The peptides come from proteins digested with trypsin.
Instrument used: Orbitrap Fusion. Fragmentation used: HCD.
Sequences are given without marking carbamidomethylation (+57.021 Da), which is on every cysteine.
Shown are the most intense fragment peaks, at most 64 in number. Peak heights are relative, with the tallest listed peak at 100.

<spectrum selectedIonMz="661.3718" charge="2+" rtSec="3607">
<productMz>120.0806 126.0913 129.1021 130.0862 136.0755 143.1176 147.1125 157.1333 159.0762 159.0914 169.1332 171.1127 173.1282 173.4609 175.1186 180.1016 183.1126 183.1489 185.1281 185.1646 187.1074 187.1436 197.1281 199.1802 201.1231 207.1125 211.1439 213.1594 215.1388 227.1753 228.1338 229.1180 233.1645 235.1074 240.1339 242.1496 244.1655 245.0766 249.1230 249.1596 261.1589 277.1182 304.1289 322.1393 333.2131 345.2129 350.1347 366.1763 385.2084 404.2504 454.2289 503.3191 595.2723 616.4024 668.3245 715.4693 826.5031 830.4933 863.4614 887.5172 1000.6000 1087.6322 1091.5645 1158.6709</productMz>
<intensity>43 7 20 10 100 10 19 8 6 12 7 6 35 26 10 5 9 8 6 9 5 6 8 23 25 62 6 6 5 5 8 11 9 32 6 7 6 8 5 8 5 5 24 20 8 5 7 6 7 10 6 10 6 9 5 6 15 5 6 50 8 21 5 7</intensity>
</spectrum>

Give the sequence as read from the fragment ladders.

The precursor sits at m/z 661.3718 with charge 2+, so the neutral mass is 1320.729 Da.

y series, C-terminal end first, starting from the mass of water plus a proton (19.018):
y1 147.1125: +128.0947 = K
y3 333.2131: +186.1006 = a gap, perhaps S + V
y4 404.2504: +71.0373 = A
y5 503.3191: +99.0687 = V
y6 616.4024: +113.0833 = L/I
y7 715.4693: +99.0669 = V
y8 830.4933: +115.0240 = D
y9 887.5172: +57.0239 = G
y10 1000.6000: +113.0828 = L/I
y11 1087.6322: +87.0322 = S
y12 1158.6709: +71.0387 = A
Last y -> MH+ (whole peptide): 163.07 = Y

b ions read from the N-terminal end; the starting point is a proton (1.007):
b2 235.1074: +234.1001 = a gap, perhaps A + Y, or F + S, or H + P
b3 322.1393: +87.0319 = S

So far the sequence reads YASLGDVLVA<gap 186.1006>K, with masses in place of the unread parts. L is written for L/I.

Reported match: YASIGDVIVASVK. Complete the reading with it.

SV weighs 186.100, for the gap of 186.1006.
The whole peptide comes to 1320.729 Da, against 1320.729 measured.

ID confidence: 0.99
Assigned peaks:
y1-H2O: 129.10
y1-NH3: 130.09
immonium Y: 136.08
internal IG-CO: 143.12
y1: 147.11
internal AS: 159.08
internal IG: 171.11
internal SI-CO: 173.13
internal SI-H2O: 183.11
internal VI-CO: 185.16
internal SV: 187.11
internal SI: 201.12
a2: 207.11
internal VI: 213.16
b2: 235.11
b3-H2O: 304.13
b3: 322.14
y3: 333.21
internal IGDV: 385.21
y4: 404.25
y5: 503.32
y6: 616.40
y7: 715.47
y8: 830.49
y9: 887.52
y10: 1000.60
y11: 1087.63
y12: 1158.67